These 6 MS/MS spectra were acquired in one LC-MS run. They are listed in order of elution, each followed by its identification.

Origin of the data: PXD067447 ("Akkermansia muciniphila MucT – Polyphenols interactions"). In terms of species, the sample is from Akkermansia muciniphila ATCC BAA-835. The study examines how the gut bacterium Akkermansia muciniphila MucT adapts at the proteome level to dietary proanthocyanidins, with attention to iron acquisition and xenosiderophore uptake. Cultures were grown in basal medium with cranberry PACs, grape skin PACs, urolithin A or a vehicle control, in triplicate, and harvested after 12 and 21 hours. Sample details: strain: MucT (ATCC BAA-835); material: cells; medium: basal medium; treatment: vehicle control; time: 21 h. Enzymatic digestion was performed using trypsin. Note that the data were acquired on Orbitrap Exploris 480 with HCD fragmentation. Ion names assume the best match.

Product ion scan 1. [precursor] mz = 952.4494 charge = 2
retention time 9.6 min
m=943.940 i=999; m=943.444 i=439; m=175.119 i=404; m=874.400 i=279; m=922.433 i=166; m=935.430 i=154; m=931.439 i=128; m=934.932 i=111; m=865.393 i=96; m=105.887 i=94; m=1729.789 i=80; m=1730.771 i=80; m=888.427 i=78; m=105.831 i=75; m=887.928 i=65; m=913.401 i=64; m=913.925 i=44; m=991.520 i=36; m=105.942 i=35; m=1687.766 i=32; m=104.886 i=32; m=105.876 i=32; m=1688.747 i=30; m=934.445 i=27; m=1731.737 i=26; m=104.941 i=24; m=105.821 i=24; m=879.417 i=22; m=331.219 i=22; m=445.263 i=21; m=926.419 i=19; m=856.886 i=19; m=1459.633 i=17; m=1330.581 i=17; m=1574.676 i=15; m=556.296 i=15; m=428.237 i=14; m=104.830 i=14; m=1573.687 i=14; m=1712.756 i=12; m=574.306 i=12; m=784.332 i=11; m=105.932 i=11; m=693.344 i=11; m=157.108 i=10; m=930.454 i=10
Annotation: y1 at 175.119; y2 at 331.219; y3 at 445.263; y4 at 574.306; y8 at 991.520; y11 2+ at 693.344; y15 2+ at 887.928; b7 at 784.332; b12 at 1330.581; b13 at 1459.633; b14 at 1573.687; b15 at 1729.789; b15 2+ at 865.393; y1-H2O at 157.108; y3-NH3 at 428.237; y4-H2O at 556.296; y15-NH3 2+ at 879.417; b15-NH3 at 1712.756; b15-NH3 2+ at 856.886; precursor-H2O 2+ at 943.444; precursor-NH3 2+ at 943.940; y15 2+ 13C at 888.427
Assignment: EGGFQHQEGGFRENRR - 99%
Precursor error: +0.5 ppm
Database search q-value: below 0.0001
Organism: Akkermansia muciniphila
Order not fixed by the main ion series: G2-Q5, H6-Q7, G9-R12

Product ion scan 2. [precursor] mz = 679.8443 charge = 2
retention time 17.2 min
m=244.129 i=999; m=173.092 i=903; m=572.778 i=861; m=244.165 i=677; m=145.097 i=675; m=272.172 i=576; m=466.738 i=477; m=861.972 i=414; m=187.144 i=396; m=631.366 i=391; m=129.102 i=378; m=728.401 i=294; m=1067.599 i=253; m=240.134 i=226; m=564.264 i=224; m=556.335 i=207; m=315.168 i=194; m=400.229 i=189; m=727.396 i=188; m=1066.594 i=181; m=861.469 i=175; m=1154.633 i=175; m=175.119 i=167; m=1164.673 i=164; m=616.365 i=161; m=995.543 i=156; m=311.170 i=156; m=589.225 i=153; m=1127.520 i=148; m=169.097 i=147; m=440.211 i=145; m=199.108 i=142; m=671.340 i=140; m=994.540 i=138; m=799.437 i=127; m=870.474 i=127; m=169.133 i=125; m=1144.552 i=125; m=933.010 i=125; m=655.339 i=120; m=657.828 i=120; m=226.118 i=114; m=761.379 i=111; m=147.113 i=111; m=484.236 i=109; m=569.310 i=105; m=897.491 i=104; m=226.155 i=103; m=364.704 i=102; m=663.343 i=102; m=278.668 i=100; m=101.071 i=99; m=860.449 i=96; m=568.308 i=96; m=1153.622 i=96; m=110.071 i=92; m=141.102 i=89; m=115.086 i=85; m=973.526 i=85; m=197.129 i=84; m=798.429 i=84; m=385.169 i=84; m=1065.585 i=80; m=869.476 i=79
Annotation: y1 at 175.119; y4 at 400.229; y5 at 556.335; y8 2+ at 466.738; y10 at 1144.552; y10 2+ at 572.778; y10-NH3 at 1127.520; y10-NH3 2+ at 564.264; b2-H2O at 197.129; a2 at 187.144; internal PGA at 226.118; internal IPDN at 440.211; internal PDNFD at 589.225
Assignment: TIPDNFDRPGAR - 90%
Precursor error: +0.1 ppm
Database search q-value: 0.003
Organism: Akkermansia muciniphila
Order not fixed by the main ion series: T1-I2, P3-D4, N5-D7, P9-A11
Probable second peptide in the scan: TAAAPAAAEKSPVAAPESAVPK/3 at m/z 678.70, with y1 at 147.113; b2 at 173.092; b3 at 244.129; y2 at 244.165; b4 at 315.168; y7 at 727.396; y9 at 869.476

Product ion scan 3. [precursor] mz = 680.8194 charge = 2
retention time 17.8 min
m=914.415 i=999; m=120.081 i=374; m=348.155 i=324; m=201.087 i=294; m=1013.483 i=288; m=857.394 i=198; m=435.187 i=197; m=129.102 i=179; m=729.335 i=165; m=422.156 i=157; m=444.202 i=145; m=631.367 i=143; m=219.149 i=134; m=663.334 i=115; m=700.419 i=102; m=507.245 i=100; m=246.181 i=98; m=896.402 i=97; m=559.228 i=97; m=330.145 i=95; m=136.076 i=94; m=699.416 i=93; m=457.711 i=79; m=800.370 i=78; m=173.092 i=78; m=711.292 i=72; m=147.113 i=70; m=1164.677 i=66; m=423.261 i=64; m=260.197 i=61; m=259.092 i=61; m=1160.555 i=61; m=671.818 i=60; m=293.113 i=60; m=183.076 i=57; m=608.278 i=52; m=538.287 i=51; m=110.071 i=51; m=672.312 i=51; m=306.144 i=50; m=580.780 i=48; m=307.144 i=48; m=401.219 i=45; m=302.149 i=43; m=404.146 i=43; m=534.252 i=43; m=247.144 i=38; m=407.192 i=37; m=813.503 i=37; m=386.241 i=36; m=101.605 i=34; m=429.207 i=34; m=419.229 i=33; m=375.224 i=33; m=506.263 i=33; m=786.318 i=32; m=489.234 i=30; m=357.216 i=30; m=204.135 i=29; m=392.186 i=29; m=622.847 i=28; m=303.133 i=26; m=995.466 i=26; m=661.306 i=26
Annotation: y1 at 147.113; y2 at 204.135; y3 at 307.144; y4 at 444.202; y5 at 559.228; y6 at 672.312; y7 at 729.335; y8 at 800.370; y9 at 857.394; y10 at 914.415; y10 2+ at 457.711; y11 at 1013.483; y11 2+ at 507.245; y12 at 1160.555; y12 2+ at 580.780; b2 at 201.087; b3 at 348.155; y1-H2O at 129.102; y10-H2O at 896.402; y11-H2O at 995.466; b2-H2O at 183.076; b3-H2O at 330.145; a2 at 173.092; precursor-H2O 2+ at 671.818; internal FV-CO at 219.149; internal FV at 247.144; immonium H at 110.071; immonium F at 120.081
Assignment: EAFVGGAGIDHCGK - 99%
Precursor error: +0.1 ppm
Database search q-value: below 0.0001
Organism: Akkermansia muciniphila
Order not fixed by the main ion series: E1-A2

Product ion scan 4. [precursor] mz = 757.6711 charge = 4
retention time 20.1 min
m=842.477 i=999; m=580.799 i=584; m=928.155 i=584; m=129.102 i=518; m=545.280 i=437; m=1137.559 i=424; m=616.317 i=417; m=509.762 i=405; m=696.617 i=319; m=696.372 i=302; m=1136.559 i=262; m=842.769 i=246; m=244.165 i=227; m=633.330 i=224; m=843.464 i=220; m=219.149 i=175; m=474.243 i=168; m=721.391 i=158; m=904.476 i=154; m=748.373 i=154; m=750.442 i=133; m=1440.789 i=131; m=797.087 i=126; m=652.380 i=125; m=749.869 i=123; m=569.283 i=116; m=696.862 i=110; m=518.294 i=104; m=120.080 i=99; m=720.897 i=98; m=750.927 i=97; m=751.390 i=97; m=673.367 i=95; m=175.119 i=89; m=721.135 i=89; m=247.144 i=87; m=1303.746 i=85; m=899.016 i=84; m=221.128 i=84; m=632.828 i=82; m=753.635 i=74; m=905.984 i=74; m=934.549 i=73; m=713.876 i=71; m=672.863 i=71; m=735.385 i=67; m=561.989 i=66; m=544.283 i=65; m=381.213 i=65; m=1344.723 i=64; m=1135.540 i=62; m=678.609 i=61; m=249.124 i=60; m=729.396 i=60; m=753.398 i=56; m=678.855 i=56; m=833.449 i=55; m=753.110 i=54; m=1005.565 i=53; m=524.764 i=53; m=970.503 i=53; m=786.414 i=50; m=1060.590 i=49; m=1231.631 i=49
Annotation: y2 at 244.165; y13 at 1303.746; y13 2+ at 652.380; y15 2+ at 750.442; y17 2+ at 842.477; y17 3+ at 561.989; y18 2+ at 899.016; y19 2+ at 934.549; y21 2+ at 1005.565; b8 at 833.449; b9 2+ at 474.243; b10 2+ at 509.762; b11 2+ at 545.280; b12 2+ at 580.799; b13 at 1231.631; b13 2+ at 616.317; b14 at 1344.723; b14 2+ at 672.863; b15 2+ at 721.391; y1-H2O at 129.102; internal PSPV at 381.213; b14 2+ 13C at 673.367
Assignment: RHAPATAQNAAAAIPSPVPATRPAQAPAVPK - 90%
Precursor error: +0.9 ppm
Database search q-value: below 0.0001
Organism: Akkermansia muciniphila
Order not fixed by the main ion series: R1-Q8, P17-V18, P19-V29, P30-K31

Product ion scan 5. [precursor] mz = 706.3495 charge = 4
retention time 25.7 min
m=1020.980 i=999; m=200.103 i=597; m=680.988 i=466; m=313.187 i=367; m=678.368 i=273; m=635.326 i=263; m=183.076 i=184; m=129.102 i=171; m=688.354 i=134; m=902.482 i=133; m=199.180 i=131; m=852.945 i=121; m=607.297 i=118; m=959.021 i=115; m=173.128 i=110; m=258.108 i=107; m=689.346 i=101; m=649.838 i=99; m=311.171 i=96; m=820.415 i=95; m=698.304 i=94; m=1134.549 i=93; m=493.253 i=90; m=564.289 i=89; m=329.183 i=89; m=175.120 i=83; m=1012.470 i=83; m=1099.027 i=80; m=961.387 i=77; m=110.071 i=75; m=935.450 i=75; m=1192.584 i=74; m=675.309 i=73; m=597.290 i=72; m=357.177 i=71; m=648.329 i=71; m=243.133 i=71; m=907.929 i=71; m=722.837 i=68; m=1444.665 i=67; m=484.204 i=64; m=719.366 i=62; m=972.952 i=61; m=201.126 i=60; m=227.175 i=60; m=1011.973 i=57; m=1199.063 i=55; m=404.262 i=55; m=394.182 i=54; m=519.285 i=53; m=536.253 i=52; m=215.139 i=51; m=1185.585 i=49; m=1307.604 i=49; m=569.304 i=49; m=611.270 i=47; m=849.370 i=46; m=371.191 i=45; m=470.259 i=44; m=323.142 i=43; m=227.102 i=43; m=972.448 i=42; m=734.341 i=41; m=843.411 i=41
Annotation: y1 at 175.120; y3 at 404.262; y4 at 519.285; y5 at 648.329; y6 at 719.366; y7 at 820.415; y8 at 935.450; y11 at 1192.584; y12 at 1307.604; y13 at 1444.665; y13 2+ at 722.837; y15 2+ at 843.411; y16 2+ at 907.929; y17 2+ at 972.448; y18 2+ at 1020.980; y18 3+ at 680.988; y20 2+ at 1099.027; y21 2+ at 1134.549; y22 2+ at 1199.063; b2 at 200.103; b3 at 313.187; y18-H2O 2+ at 1011.973; y18-NH3 2+ at 1012.470; b2-NH3 at 183.076; internal LI-CO at 199.180; internal IE-CO at 215.139; internal PE at 227.102; internal LI at 227.175; internal IE at 243.133; internal EQ at 258.108; internal EAGV at 357.177; internal EQI at 371.191; internal PEEQ at 484.204; internal PEEQI at 597.290; immonium H at 110.071; y17 2+ 13C at 972.952
Assignment: AQLIEAGVPEEQIHDSGLDTAEDTKR - 99%
Precursor error: -1.5 ppm
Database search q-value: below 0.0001
Organism: Akkermansia muciniphila
Order not fixed by the main ion series: A1-Q2, G7-V8, Q12-I13, S16-L18, T24-K25

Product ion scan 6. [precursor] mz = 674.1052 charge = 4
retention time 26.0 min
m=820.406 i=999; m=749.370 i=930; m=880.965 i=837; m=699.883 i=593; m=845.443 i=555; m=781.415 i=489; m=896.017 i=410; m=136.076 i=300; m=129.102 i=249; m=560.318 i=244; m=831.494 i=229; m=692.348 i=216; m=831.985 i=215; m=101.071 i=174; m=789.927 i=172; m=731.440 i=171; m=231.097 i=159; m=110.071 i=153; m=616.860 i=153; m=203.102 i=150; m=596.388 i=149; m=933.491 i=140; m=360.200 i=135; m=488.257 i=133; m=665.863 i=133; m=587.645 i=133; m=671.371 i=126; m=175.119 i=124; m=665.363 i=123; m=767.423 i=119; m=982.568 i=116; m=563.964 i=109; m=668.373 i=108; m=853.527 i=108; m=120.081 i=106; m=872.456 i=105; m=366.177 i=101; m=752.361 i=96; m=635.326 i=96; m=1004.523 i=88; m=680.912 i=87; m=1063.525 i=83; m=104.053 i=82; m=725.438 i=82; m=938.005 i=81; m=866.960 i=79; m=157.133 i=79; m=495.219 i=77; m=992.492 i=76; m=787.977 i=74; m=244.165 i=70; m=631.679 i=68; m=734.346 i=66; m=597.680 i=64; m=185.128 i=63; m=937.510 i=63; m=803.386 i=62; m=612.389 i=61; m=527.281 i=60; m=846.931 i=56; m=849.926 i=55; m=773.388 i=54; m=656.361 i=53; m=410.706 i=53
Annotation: y1 at 175.119; y3 at 360.200; y4 at 488.257; y5 at 635.326; y6 at 692.348; y7 at 749.370; y8 at 820.406; y8 2+ at 410.706; y9 at 933.491; y10 at 1004.523; b11 2+ at 671.371; b12 2+ at 699.883; b13 2+ at 781.415; b14 2+ at 845.443; b14 3+ at 563.964; b15 2+ at 880.965; b15 3+ at 587.645; b16 2+ at 937.510; y8-NH3 at 803.386; b15-NH3 2+ at 872.456; internal AI-CO at 157.133; internal AI at 185.128; immonium Q at 101.071; immonium F at 120.081; immonium Y at 136.076; b16 2+ 13C at 938.005
Assignment: LKKIDREEESLGYQAIAGGFQGQR - 99%
Precursor error: -0.6 ppm
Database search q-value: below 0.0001
Organism: Akkermansia muciniphila
Order not fixed by the main ion series: L1-L11, G22-Q23